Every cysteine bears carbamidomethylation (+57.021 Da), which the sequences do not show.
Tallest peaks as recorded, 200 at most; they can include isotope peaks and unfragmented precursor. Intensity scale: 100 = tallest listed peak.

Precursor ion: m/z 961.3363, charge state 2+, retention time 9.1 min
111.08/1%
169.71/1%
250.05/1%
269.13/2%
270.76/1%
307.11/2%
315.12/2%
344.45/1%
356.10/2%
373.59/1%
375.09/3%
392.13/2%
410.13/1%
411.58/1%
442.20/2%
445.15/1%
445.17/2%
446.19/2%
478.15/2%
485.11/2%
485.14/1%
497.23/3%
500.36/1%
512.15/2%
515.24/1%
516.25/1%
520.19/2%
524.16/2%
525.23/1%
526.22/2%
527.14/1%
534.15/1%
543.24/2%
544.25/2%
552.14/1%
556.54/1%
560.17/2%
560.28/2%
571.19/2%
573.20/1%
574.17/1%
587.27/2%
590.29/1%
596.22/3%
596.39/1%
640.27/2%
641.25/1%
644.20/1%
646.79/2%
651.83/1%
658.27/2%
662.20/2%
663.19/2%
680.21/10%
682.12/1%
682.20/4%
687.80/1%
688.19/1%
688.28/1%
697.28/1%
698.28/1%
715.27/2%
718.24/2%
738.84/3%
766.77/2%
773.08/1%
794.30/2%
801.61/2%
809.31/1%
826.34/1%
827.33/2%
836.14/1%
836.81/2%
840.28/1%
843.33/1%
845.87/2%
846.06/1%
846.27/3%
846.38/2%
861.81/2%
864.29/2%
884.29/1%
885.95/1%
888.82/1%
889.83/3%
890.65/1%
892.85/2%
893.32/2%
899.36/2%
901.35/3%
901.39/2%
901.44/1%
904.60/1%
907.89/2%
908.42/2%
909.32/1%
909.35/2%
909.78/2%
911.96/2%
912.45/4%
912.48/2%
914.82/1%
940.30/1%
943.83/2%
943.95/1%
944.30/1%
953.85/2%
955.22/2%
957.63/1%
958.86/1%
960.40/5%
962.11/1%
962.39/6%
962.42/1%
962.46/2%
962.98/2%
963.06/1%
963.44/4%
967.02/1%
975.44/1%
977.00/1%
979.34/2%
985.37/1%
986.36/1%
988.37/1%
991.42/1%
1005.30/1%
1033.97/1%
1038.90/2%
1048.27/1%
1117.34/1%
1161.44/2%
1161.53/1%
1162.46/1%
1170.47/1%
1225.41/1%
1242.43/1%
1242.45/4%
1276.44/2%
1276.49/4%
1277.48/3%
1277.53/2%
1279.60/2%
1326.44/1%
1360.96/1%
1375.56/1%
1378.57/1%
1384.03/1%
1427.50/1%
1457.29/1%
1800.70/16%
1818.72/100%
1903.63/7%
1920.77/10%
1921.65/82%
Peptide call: GSSCCQPCCQTTCCR
Match probability: 50%
Alternatives: -
Neutral mass: 1920.658 Da
Ion assignments:
596.22 → y4
697.28 → y5
985.37 → y7
573.20 → y8 2+
1242.45 → y9
392.13 → b4
552.14 → b5
680.21 → b6
1225.41 → b10
1326.44 → b11
1427.50 → b12
478.15 → y3-NH3
534.15 → b5-H2O
662.20 → b6-H2O
663.19 → b6-NH3
524.16 → a5
1921.65 → precursor

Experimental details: Sample organism: Mus musculus. Digestion enzyme: trypsin. Measured on Q Exactive HF (CID).